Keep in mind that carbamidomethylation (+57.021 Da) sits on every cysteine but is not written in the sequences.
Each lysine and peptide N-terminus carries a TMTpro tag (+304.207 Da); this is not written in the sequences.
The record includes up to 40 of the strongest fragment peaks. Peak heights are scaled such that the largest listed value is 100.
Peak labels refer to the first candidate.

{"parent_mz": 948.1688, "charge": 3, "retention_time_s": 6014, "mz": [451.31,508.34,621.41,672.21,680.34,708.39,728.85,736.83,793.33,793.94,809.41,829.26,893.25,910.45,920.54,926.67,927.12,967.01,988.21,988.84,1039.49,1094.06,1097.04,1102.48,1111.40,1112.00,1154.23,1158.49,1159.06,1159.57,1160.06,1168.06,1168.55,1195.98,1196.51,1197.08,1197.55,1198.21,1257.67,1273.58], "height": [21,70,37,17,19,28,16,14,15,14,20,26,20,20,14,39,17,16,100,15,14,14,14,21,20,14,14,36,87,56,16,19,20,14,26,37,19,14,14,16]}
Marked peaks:
451.31 y(1)
508.34 y(2)
621.41 y(3)
680.34 b(9)^2
708.39 y(4)
736.83 b(10)^2
793.33 b(11)^2
809.41 y(5)
910.45 y(6)
967.01 b(14)^2
1039.49 y(7)
1102.48 b(17)-H2O^2
1111.40 b(17)^2
1159.06 b(18)-H2O^2
1168.55 b(18)^2
1197.08 b(19)^2
1257.67 y(9)
Leading candidate: M(ox)VN(deam)GQEELHIISMETTSIGK, 50%; or MVN(deam)GQEELHIISM(ox)ETTSIGK, 45%
Too few site-determining ions to place the modification firmly.
Neutral mass: 2841.485 Da

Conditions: organism=Macaca mulatta. Sample conditions: run type: fraction series; material: seminal fluid; mixed conditions: pre-THC, moderate THC, heavy THC and post-discontinuation samples plus pooled reference. enzyme=trypsin. The peptides were measured on Orbitrap Fusion. MS2 resolution: low (0.5 m/z tolerance).